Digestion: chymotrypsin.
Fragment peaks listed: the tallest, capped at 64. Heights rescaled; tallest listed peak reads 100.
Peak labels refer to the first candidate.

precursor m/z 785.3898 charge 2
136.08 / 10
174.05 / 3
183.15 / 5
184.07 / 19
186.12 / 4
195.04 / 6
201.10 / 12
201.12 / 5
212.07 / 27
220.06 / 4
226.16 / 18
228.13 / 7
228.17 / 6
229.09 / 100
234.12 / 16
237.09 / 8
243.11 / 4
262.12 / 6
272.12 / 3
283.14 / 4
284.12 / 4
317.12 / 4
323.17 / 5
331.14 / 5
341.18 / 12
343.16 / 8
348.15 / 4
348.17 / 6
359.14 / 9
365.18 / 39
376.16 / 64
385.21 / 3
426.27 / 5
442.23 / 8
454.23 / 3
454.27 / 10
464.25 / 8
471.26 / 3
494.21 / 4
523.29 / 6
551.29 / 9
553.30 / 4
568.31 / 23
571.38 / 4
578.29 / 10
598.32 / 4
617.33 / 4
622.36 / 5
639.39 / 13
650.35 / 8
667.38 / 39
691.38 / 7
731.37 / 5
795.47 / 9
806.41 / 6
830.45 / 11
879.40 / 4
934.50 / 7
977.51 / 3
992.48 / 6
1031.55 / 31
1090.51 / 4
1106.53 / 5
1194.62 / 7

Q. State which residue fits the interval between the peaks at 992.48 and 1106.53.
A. The separation is 114.05, consistent with asparagine (N) at residue mass 114.04.

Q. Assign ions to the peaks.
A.
y1 +W(diox): 237.09
y2 +K: 365.18
y3 +V: 464.25
y4 +N: 578.29
y5 +I: 691.38
y6 +D: 806.41
y7 +K: 934.50
y8 +P: 1031.55
y9 +Y: 1194.62
b2 +NN: 229.09
b3 +F: 376.16
b7: 879.40
b8 +I: 992.48
b9 +N: 1106.53
y2-NH3: 348.15
b2-NH3: 212.07
b3-NH3: 359.14
a2: 201.10
a3: 348.17
PK internal: 226.16
IN internal: 228.13
VK internal: 228.17
NF-CO internal: 234.12
NF internal: 262.12
PKD internal: 341.18
DIN internal: 343.16
DINV internal: 442.23
PKDI internal: 454.27
KDIN internal: 471.26
PKDIN internal: 568.31
PKDINV internal: 667.38
immonium Y: 136.08

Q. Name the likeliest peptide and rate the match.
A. NNFYPKDINVKW(diox) [fairly confident]

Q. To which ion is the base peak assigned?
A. Assignment for m/z 229.09: b2, i.e. the first 2 residues (NN), charge 1+.

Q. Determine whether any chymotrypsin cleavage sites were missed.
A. 1: after F3.

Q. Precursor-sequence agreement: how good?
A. By calculation the m/z is 785.3884, which means an error of +1.7 ppm.